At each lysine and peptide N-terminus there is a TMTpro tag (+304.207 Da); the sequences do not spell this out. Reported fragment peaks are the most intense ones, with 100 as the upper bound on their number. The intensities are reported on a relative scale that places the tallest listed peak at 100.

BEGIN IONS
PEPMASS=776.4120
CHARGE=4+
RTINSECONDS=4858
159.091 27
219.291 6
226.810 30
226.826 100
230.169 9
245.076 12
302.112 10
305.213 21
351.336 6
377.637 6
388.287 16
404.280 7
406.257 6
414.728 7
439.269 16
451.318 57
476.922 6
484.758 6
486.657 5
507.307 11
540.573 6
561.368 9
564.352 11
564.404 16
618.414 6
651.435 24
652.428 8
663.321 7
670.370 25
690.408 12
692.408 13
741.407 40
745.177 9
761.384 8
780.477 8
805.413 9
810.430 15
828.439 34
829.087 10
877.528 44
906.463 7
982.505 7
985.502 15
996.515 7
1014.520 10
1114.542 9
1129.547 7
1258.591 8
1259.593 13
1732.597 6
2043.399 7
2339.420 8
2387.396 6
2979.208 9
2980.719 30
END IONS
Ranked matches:
#1 TTYASWDEFMKQEPESIK	99%
Monoisotopic mass: 3101.6201 Da
Matched intensity: 54%
Cleavages seen: 13 of 17
Species: Bdellovibrio bacteriovorus
Observed mass: 3101.619 Da
Peaks accounted for: 451.318 -> y1, 564.404 -> y2, 651.435 -> y3, 780.477 -> y4, 877.528 -> y5, 439.269 -> y5^2+, 406.257 -> b1, 507.307 -> b2, 670.370 -> b3, 741.407 -> b4, 828.439 -> b5, 1014.520 -> b6, 1129.547 -> b7, 1258.591 -> b8, 810.430 -> b5-H2O, 996.515 -> b6-H2O, 245.076 -> DE internal, 302.112 -> WD internal, 561.368 -> KQ internal, 564.352 -> MK internal, 690.408 -> KQE internal, 692.408 -> MKQ internal, 159.091 -> imm(W), 305.213 -> cleaved tag

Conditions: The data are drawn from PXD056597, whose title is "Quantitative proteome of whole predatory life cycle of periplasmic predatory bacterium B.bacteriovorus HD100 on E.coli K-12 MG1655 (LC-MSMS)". Species: Bdellovibrio bacteriovorus HD100. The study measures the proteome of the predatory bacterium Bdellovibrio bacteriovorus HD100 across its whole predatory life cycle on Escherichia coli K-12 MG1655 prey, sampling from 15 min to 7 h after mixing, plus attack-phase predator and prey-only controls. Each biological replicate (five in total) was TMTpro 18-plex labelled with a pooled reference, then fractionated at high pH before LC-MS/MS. Conditions of this sample: strain: HD100 and K-12 MG1655; material: cell pellet; genotype: wild type; medium: Ca/HEPES buffer. The protease here was trypsin. The mass spectrometer used for acquisition was Orbitrap Fusion Lumos.